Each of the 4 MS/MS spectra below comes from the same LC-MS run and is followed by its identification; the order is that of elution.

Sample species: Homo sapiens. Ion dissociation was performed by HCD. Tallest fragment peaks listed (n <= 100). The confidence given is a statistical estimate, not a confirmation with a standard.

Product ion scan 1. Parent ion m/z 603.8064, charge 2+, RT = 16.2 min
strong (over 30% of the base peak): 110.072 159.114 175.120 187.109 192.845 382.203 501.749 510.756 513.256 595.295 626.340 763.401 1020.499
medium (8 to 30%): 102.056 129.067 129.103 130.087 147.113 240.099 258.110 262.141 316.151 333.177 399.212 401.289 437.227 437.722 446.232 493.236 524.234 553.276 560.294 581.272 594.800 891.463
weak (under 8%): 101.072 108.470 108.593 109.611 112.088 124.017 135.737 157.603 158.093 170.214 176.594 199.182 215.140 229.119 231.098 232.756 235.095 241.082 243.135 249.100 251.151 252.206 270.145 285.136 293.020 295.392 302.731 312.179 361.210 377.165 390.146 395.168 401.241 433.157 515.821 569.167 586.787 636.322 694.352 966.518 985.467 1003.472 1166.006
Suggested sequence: SVEQHINSHR
ID confidence: high, 99%
PTMs: none
Monoisotopic mass: 1205.5901 Da
Neutral mass: 1205.598 Da
Interpreted peaks:
175.120 → y1
312.179 → y2
399.212 → y3
513.256 → y4
626.340 → y5
763.401 → y6
382.203 → y6++
891.463 → y7
446.232 → y7++
1020.499 → y8
510.756 → y8++
560.294 → y9++
187.109 → b2
316.151 → b3
581.272 → b5
694.352 → b6
158.093 → y1-NH3
437.227 → y7-H2O++
437.722 → y7-NH3++
1003.472 → y8-NH3
501.749 → y8-H2O++
159.114 → a2
553.276 → a5
594.800 → prec-H2O++
595.295 → prec-NH3++
229.119 → VE internal
240.099 → EQ-H2O internal
251.151 → HI internal
258.110 → EQ internal
395.168 → EQH internal
101.072 → immonium Q
102.056 → immonium E
110.072 → immonium H
112.088 → immonium R-NH3

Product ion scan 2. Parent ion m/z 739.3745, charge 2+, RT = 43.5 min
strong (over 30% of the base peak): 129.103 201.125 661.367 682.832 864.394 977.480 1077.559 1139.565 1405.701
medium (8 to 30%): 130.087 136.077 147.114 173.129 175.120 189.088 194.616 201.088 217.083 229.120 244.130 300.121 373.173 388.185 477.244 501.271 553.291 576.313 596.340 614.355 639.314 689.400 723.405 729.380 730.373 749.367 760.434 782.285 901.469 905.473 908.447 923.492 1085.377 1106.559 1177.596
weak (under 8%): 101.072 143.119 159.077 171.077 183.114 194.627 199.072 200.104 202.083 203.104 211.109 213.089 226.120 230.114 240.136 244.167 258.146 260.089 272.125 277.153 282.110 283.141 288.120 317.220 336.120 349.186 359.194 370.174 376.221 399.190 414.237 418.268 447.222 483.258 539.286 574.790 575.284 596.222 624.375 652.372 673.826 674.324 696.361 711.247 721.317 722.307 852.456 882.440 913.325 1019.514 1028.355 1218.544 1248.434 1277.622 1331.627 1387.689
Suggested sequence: ISGDKIN[Deamidated]GNC[Carbamidomethyl]TGIK
ID confidence: high, 99%
PTMs: deamidation on N7 and carbamidomethylation on C10
Monoisotopic mass: 1476.7242 Da
Neutral mass: 1476.734 Da
Interpreted peaks:
147.114 → y1
317.220 → y3
418.268 → y4
749.367 → y7
864.394 → y8
977.480 → y9
553.291 → y10++
1277.622 → y12
639.314 → y12++
682.832 → y13++
201.125 → b2
258.146 → b3
373.173 → b4
501.271 → b5
614.355 → b6
729.380 → b7
1218.544 → b12
1331.627 → b13
129.103 → y1-H2O
130.087 → y1-NH3
673.826 → y13-H2O++
183.114 → b2-H2O
240.136 → b3-H2O
483.258 → b5-H2O
596.340 → b6-H2O
882.440 → b9-H2O
173.129 → a2
730.373 → prec-H2O++
260.089 → SGD internal
388.185 → SGDK internal
414.237 → GDKI internal
674.324 → y13-H2O++ 13C

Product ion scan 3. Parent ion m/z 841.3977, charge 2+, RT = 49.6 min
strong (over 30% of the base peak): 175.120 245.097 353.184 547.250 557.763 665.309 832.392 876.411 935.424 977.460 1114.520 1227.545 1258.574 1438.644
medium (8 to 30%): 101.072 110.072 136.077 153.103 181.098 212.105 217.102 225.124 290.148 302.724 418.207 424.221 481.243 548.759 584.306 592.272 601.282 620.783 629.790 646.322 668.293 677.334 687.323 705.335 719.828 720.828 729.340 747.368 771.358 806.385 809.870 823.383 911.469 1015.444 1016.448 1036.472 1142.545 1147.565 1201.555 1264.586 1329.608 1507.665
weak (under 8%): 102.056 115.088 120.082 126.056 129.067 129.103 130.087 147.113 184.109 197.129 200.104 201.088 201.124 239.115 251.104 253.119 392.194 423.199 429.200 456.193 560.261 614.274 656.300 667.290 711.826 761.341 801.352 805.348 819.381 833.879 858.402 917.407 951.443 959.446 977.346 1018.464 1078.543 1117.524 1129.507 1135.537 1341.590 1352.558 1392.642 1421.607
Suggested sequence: [Gln->pyro-Glu]-QIQAGSHTETVEQDR
ID confidence: high, 99%
PTMs: cyclisation to pyroglutamate on the N-terminus
Monoisotopic mass: 1680.7703 Da
Neutral mass: 1680.781 Da
Interpreted peaks:
175.120 → y1
290.148 → y2
418.207 → y3
547.250 → y4
646.322 → y5
747.368 → y6
876.411 → y7
977.460 → y8
1114.520 → y9
557.763 → y9++
1201.555 → y10
601.282 → y10++
1258.574 → y11
629.790 → y11++
1329.608 → y12
665.309 → y12++
729.340 → y13++
225.124 → b2
353.184 → b3
424.221 → b4
481.243 → b5
705.335 → b7
806.385 → b8
935.424 → b9
1036.472 → b10
1135.537 → b11
1264.586 → b12
1392.642 → b13
1507.665 → b14
858.402 → y7-H2O
959.446 → y8-H2O
548.759 → y9-H2O++
592.272 → y10-H2O++
620.783 → y11-H2O++
656.300 → y12-H2O++
720.828 → y13-NH3++
687.323 → b7-H2O
1018.464 → b10-H2O
1117.524 → b11-H2O
197.129 → a2
832.392 → prec-H2O++
129.067 → AG internal
200.104 → QA internal
201.124 → TV internal
239.115 → HT internal
101.072 → immonium Q
102.056 → immonium E
110.072 → immonium H

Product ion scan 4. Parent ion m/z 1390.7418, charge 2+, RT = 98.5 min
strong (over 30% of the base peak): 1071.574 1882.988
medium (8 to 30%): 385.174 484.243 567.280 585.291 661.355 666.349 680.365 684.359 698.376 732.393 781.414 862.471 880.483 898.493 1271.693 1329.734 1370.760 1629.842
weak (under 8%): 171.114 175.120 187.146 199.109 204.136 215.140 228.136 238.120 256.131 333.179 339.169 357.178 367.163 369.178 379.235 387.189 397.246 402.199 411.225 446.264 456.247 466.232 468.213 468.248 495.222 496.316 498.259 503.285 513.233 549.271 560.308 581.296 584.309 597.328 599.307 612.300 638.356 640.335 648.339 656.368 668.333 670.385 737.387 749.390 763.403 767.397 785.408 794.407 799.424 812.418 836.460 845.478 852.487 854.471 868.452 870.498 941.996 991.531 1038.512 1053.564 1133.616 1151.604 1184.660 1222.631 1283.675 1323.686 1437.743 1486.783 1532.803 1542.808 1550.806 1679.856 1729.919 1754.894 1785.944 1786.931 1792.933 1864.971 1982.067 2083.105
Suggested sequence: TLPTGEVTVPGVSGDVSLPEIATGGLEGK
ID confidence: high, 99%
PTMs: none
Monoisotopic mass: 2779.4491 Da
Neutral mass: 2779.469 Da
Interpreted peaks:
204.136 → y2
333.179 → y3
446.264 → y4
503.285 → y5
560.308 → y6
661.355 → y7
732.393 → y8
845.478 → y9
1071.574 → y11
1184.660 → y12
1271.693 → y13
1370.760 → y14
1542.808 → y16
1629.842 → y17
1785.944 → y19
1882.988 → y20
941.996 → y20++
1982.067 → y21
991.531 → y21++
2083.105 → y22
1283.675 → y27++
215.140 → b2
599.307 → b6
698.376 → b7
799.424 → b8
898.493 → b9
1053.564 → y11-H2O
763.403 → y16-NH3++
1864.971 → y20-H2O
581.296 → b6-H2O
680.365 → b7-H2O
781.414 → b8-H2O
880.483 → b9-H2O
187.146 → a2
670.385 → a7
870.498 → a9
171.114 → GL internal
199.109 → PT internal
228.136 → GGL internal
238.120 → PTG-H2O internal
256.131 → PTG internal
357.178 → GGLE internal
385.174 → PTGE internal
387.189 → TGEV internal
397.246 → VTVP internal
411.225 → PEIA internal
484.243 → PTGEV internal
513.233 → PGVSGD internal
585.291 → PTGEVT internal